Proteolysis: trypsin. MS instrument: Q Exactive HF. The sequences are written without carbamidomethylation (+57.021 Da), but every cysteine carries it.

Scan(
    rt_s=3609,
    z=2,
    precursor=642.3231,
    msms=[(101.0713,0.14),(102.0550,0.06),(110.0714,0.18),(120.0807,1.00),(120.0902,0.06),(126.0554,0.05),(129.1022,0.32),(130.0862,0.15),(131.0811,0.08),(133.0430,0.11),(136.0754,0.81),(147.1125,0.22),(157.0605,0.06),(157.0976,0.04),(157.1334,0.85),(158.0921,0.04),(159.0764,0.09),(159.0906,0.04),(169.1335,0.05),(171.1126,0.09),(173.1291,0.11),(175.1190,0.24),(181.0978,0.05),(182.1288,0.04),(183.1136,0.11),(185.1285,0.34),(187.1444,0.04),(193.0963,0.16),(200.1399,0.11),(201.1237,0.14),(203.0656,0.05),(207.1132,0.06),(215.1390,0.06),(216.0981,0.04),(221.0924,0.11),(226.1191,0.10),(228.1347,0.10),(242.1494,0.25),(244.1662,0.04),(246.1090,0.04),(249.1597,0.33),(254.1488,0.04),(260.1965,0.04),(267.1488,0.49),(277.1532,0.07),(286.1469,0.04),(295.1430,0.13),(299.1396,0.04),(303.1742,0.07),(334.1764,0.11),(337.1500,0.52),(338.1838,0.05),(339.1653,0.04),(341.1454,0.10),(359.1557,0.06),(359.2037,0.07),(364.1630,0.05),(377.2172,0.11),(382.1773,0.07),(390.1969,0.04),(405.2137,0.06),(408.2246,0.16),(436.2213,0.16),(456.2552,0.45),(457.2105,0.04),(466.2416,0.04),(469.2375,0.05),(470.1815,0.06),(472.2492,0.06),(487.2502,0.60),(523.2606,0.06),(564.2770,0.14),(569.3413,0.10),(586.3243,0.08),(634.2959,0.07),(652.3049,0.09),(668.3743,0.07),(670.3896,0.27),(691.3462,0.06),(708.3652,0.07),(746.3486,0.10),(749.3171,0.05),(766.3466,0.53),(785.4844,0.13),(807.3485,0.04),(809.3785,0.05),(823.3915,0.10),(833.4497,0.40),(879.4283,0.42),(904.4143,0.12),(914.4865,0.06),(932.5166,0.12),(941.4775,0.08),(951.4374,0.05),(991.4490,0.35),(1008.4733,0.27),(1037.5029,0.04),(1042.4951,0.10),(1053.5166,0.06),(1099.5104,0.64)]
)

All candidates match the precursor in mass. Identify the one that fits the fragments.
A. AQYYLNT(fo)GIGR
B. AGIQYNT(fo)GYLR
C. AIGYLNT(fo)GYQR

Best fit: C
Ion types: b and y; matched: 1 for A, 3 for B and 12 for C.

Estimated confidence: 90%
Assigned peaks: 175.1190 y1, 303.1742 y2, 466.2416 y3, 523.2606 y4, 652.3049 y5, 766.3466 y6, 879.4283 y7, 1042.4951 y8, 1099.5104 y9, 185.1285 b2, 242.1494 b3, 405.2137 b4, 158.0921 y1-17, 286.1469 y2-17, 634.2959 y5-18, 749.3171 y6-17, 157.1334 a2, 377.2172 a4, 334.1764 internal IGY, 101.0713 immonium Q, 136.0754 immonium Y